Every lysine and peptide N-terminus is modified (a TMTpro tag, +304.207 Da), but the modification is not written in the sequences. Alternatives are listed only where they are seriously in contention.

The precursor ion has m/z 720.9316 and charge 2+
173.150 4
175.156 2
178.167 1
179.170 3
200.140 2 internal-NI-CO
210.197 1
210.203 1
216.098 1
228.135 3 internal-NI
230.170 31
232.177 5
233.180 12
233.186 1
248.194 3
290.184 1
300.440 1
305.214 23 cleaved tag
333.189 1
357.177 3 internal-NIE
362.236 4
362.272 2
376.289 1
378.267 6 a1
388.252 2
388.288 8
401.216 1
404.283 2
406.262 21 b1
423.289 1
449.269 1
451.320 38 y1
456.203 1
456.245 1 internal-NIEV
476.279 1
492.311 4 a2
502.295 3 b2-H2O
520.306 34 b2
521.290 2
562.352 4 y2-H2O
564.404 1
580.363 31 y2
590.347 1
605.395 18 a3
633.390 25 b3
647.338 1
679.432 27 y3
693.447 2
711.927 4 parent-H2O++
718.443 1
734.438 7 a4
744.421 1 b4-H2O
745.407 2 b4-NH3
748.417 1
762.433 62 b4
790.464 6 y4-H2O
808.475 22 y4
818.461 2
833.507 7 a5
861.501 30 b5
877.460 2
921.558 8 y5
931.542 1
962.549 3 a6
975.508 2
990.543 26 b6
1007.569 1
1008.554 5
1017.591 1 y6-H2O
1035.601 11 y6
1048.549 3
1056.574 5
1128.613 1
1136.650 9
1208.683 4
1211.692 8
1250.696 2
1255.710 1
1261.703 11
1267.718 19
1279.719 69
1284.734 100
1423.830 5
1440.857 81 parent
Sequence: TNIEVEK
Probability: 99%
Theoretical neutral mass: 1439.8481 Da
Bonds covered: 6 of 6
From protein: Titin (TTN, Q8WZ42)
Organism: Homo sapiens
Residues the ladder does not order: none

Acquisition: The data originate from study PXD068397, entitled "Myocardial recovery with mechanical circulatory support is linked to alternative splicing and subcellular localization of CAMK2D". This sample is of Homo sapiens origin. Enzyme: trypsin. Instrument used: Q Exactive HF-X. The peak lists were processed by MaxQuant, which moves fragments of known charge to their 1+ m/z.